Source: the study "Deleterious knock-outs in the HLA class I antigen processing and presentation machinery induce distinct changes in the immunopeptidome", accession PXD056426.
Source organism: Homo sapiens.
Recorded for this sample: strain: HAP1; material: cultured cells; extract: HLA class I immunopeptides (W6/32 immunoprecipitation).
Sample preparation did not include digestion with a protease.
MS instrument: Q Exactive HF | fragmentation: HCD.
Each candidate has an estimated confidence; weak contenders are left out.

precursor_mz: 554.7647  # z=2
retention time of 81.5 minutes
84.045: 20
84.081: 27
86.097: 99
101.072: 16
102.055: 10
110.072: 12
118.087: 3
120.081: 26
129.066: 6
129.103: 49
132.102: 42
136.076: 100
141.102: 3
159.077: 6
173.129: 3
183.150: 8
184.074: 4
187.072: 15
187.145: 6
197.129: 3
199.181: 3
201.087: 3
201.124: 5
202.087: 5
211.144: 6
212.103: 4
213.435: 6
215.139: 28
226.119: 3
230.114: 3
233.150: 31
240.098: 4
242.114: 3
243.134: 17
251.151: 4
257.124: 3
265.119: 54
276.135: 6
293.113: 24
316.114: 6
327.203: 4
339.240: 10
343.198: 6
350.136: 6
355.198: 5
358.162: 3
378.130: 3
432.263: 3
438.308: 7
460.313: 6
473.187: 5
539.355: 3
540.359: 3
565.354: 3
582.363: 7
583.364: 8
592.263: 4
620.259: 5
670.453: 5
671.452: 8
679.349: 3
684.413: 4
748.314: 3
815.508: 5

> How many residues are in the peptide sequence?
Residues: 9.

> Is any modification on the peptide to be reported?
Negative.

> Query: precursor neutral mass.
It is 1107.515 Da, since (m/z − 1.00728) × 2 gives that value.

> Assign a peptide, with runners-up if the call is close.
LEDDFQQTL
Confidence: high

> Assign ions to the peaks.
y1 132.102; y2 233.150; b2 243.134; b3 358.162; b4 473.187; b5 620.259; b6 748.314; y3-H2O 343.198; a2 215.139; a5 592.263; int(DDF) 378.130; immonium E-H2O 84.045; immonium L/I 86.097; immonium Q 101.072; immonium E 102.055; immonium F 120.081

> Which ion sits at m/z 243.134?
m/z 243.134, ion b2, the first 2 residues (LE), charge 1+.

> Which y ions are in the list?
y1 and y2.

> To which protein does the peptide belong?
SUMO-interacting motif-containing protein 1 (SIMC1, Q8NDZ2), residues 577 to 585.

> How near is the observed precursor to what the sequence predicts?
The computed m/z is 554.7615; the error is therefore +5.8 ppm.